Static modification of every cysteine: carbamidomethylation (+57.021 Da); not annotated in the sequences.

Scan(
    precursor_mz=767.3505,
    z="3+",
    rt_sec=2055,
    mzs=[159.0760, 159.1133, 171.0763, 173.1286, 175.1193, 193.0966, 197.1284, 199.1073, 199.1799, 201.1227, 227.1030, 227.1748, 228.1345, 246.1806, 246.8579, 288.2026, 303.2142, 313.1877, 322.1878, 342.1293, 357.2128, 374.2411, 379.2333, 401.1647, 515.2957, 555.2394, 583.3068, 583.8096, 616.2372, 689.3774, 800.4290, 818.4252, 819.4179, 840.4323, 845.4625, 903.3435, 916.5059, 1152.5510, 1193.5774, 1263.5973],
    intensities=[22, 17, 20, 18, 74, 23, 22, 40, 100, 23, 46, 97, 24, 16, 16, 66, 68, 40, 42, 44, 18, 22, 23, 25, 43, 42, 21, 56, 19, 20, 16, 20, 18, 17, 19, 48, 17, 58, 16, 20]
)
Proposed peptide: CSTPSTDATVQGNYEDTVQVK (fairly confident)
Elemental formula: C94H150N26O39S | Calculated mass: 2299.0274 Da | Share of listed intensity explained: 16% | Bond coverage: 5 of 20 | Taxon: Homo sapiens | Precursor neutral mass: 2299.030 Da | Order not shown by the fragments: C1-Q11, G12-Y14, D16-V18, V20-K21
Assignments: y10 = 1152.5510 | b9-H2O = 903.3435 | y3 = 374.2411 | y7 = 818.4252 | y6 = 689.3774 | b6-H2O = 616.2372 | y3-NH3 = 357.2128 | y2 = 246.1806

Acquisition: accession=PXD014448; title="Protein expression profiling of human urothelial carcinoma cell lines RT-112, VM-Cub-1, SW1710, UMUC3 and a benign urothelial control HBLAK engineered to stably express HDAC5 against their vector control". Taxon: Homo sapiens. Experimental condition: strain: SW1710; material: cultured cells; genotype: empty vector control; health: urothelial carcinoma; medium: DMEM GlutaMAX with 10% fetal calf serum. For digestion, trypsin was used. For these measurements the instrument was Q Exactive and fragmentation was done by HCD.